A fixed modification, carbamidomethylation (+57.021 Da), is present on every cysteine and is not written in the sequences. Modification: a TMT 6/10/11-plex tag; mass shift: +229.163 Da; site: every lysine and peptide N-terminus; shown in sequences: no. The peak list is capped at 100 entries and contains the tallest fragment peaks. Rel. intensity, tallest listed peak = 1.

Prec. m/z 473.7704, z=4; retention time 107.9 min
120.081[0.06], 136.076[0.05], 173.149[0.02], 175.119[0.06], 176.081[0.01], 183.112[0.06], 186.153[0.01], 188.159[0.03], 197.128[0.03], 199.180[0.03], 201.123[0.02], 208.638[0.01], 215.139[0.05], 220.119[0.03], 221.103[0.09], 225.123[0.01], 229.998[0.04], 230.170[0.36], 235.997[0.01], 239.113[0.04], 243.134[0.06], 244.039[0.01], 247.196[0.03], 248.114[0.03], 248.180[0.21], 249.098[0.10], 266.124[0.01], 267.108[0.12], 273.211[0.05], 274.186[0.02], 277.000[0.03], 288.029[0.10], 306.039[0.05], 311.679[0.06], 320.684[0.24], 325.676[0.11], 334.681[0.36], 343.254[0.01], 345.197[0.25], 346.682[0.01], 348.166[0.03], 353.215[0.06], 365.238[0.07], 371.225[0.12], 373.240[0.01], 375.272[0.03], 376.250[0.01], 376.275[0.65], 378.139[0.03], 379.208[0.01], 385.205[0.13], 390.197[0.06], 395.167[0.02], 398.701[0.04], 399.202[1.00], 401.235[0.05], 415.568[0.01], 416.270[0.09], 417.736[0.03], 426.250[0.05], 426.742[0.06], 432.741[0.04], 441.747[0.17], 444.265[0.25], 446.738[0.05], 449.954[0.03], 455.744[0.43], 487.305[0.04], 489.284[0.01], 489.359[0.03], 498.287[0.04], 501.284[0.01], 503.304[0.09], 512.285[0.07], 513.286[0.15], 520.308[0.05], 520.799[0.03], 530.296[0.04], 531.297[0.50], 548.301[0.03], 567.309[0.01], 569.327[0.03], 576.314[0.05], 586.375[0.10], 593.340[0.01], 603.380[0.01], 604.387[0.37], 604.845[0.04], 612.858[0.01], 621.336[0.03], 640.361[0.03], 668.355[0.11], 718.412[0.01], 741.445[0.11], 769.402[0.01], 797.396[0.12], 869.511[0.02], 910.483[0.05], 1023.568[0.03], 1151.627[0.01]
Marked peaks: {"b5 2+": 399.202, "y1": 376.275, "b3": 531.297, "b6 2+": 455.744, "y3": 604.387, "cleaved tag": 230.170, "b4 2+": 334.681, "b1": 345.197, "b2": 444.265, "b3-H2O": 513.286, "y4 2+": 371.225, "internal HE": 267.108, "b5": 797.396, "b4": 668.355, "b4-H2O 2+": 325.676, "y4": 741.445, "internal HE-H2O": 249.098, "y3-H2O": 586.375, "a2": 416.270, "a3": 503.304, "b7 2+": 512.285, "y5-NH3 2+": 426.742, "b5-H2O 2+": 390.197, "internal EI": 243.134, "b2-H2O": 426.250, "b6": 910.483, "b6-H2O 2+": 446.738, "b8 2+": 576.314, "internal EI-CO": 215.139, "internal HE-CO": 239.113, "a4": 640.361, "b7": 1023.568, "internal QHE": 395.167, "b8-H2O 2+": 567.309, "y8 2+": 612.858, "internal IQH": 379.208, "internal EI-H2O": 225.123, "a5": 769.402, "b8": 1151.627, "internal QH": 266.124}
First choice: DVSHEIIQHEVK
Probability: 99%
Elemental formula: C78[13C]8H140N20[15N]2O25
Precursor mass error: -2.3 ppm
Cleavages seen: 10 of 11
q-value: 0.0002

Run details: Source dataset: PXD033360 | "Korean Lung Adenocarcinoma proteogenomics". Organism: Homo sapiens. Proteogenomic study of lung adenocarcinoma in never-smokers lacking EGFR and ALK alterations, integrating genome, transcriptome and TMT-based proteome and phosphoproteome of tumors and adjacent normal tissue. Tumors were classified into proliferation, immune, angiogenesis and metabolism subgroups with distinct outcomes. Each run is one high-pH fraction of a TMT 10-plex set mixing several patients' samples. Recorded for this sample: material: lung tissue; clinical group: never-smoker lung adenocarcinoma without EGFR or ALK alteration; extract: tryptic peptides, high-pH reversed-phase fraction, global proteome; fraction: 24. Cleaved with trypsin. Precursors were fragmented using HCD; instrument: Q Exactive.